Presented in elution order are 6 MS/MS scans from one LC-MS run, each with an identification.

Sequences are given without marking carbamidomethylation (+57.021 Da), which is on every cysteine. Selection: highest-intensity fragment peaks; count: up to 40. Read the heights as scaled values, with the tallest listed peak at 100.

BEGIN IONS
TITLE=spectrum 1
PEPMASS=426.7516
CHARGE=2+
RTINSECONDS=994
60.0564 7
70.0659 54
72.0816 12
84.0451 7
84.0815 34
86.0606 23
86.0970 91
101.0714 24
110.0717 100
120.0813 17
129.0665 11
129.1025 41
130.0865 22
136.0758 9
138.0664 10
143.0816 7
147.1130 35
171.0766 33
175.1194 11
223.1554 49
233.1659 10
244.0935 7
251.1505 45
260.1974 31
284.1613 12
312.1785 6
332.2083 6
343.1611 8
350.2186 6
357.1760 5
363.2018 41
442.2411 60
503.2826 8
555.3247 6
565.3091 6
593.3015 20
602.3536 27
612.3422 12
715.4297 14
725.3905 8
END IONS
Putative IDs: {"HLVGGELK": "99%"}
Precursor error: +2.5 ppm
Backbone bonds with an ion: 5 of 7
Fragment matches: 147.1130 -> y1 | 260.1974 -> y2 | 503.2826 -> y5 | 602.3536 -> y6 | 715.4297 -> y7 | 251.1505 -> b2 | 350.2186 -> b3 | 593.3015 -> b6 | 129.1025 -> y1-H2O | 130.0865 -> y1-NH3 | 332.2083 -> b3-H2O | 223.1554 -> a2 | 565.3091 -> a6 | 244.0935 -> int GGE | 343.1611 -> int VGGE | 357.1760 -> int GGEL | 72.0816 -> immonium V | 84.0451 -> immonium E-H2O | 84.0815 -> immonium K-NH3 | 86.0970 -> immonium L/I | 110.0717 -> immonium H

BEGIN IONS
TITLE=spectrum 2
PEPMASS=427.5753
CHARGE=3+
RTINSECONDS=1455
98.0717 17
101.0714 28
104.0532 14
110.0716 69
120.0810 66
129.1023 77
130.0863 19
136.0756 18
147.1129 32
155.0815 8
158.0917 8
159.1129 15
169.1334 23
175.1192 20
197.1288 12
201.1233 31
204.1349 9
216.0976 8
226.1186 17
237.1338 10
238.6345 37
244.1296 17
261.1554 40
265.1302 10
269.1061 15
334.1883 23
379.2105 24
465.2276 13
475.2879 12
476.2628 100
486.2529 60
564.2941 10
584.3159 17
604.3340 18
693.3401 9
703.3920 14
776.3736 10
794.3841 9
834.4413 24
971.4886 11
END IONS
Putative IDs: {"IPVHMVETINK": "90%"}
Precursor error: +6.4 ppm
Backbone bonds with an ion: 8 of 10
Fragment matches: 147.1129 -> y1 | 261.1554 -> y2 | 475.2879 -> y4 | 604.3340 -> y5 | 703.3920 -> y6 | 834.4413 -> y7 | 971.4886 -> y8 | 486.2529 -> y8²⁺ | 584.3159 -> y10²⁺ | 129.1023 -> y1-H2O | 130.0863 -> y1-NH3 | 244.1296 -> y2-NH3 | 334.1883 -> int PVH | 465.2276 -> int PVHM | 564.2941 -> int PVHMV | 693.3401 -> int PVHMVE | 104.0532 -> immonium M | 110.0716 -> immonium H

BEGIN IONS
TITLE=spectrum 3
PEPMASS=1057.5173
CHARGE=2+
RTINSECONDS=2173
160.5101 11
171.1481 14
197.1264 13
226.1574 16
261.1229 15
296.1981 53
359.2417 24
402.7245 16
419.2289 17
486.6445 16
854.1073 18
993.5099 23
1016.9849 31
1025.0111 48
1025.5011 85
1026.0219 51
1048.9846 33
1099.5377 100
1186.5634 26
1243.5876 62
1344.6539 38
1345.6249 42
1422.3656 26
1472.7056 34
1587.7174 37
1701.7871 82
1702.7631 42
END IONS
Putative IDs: {"LTVVNDQTGSPTYTYDLAR": "90%"}
Precursor error: -6.0 ppm
Backbone bonds with an ion: 8 of 18
Fragment matches: 359.2417 -> y3 | 1099.5377 -> y9 | 1186.5634 -> y10 | 1243.5876 -> y11 | 1344.6539 -> y12 | 1472.7056 -> y13 | 1587.7174 -> y14 | 1701.7871 -> y15 | 197.1264 -> b2-H2O | 296.1981 -> b3-H2O

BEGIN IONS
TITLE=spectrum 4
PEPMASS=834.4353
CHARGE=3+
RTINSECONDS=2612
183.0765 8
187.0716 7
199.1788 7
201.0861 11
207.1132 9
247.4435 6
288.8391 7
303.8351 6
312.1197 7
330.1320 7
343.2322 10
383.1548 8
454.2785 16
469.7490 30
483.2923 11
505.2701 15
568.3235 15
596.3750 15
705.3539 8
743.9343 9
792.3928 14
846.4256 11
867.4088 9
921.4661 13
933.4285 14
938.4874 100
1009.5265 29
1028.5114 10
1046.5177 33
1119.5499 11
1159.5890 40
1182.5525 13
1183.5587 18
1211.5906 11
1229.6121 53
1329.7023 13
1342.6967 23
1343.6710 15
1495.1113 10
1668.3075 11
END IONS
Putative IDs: {"EAEAYKGPSLIIGYAPCINHGIK": "99%"}
Precursor error: +2.3 ppm
Backbone bonds with an ion: 11 of 22
Fragment matches: 454.2785 -> y4 | 568.3235 -> y5 | 938.4874 -> y8 | 469.7490 -> y8²⁺ | 1009.5265 -> y9 | 505.2701 -> y9²⁺ | 1229.6121 -> y11 | 1342.6967 -> y12 | 201.0861 -> b2 | 330.1320 -> b3 | 933.4285 -> b9 | 1046.5177 -> b10 | 1159.5890 -> b11 | 1329.7023 -> b13 | 921.4661 -> y8-NH3 | 183.0765 -> b2-H2O | 312.1197 -> b3-H2O | 383.1548 -> b4-H2O | 1028.5114 -> b10-H2O

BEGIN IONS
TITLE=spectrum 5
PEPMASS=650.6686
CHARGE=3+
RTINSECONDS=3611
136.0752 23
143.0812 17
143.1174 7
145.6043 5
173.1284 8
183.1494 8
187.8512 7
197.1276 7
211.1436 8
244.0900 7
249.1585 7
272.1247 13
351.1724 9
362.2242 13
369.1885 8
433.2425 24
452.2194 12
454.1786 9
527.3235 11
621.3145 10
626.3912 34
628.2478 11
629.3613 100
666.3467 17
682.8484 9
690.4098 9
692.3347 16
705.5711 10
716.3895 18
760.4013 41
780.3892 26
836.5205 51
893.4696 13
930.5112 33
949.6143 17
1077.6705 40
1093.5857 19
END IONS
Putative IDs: {"AAEAAGSDALSLINTLTGM(+15.99)K": "90%"}
Precursor error: +3.3 ppm
Backbone bonds with an ion: 8 of 19
Fragment matches: 351.1724 -> y3 | 452.2194 -> y4 | 666.3467 -> y6 | 780.3892 -> y7 | 893.4696 -> y8 | 1093.5857 -> y10 | 143.0812 -> b2 | 272.1247 -> b3 | 716.3895 -> y7-CH4SO | 760.4013 -> y15-NH3²⁺

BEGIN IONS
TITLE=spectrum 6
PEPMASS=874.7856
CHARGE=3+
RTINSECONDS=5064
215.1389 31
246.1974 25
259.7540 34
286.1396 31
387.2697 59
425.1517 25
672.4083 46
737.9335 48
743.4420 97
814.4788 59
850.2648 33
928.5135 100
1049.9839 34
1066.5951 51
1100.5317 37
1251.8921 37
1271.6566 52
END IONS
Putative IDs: {"GLDLFTSEFEVIDDLNAADAVLVR": "90%"}
Precursor error: +4.8 ppm
Backbone bonds with an ion: 7 of 23
Fragment matches: 387.2697 -> y3 | 672.4083 -> y6 | 743.4420 -> y7 | 814.4788 -> y8 | 928.5135 -> y9 | 1271.6566 -> y12 | 286.1396 -> b3

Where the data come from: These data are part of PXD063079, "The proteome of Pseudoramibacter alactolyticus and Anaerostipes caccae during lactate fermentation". The study's record names Anaerostipes caccae and Pseudoramibacter alactolyticus. Proteomics of the chain-elongating bacteria Pseudoramibacter alactolyticus and Anaerostipes caccae grown on lactate with added acetate. For P. alactolyticus, the effect of leaving out acetate on the soluble proteome was also tested by comparing cultures grown on lactate with and without acetate. Conditions of this sample: material: cells; time: mid-exponential phase. Cleaved with trypsin. The fragmentation method was HCD, and the measurements were made on Q Exactive.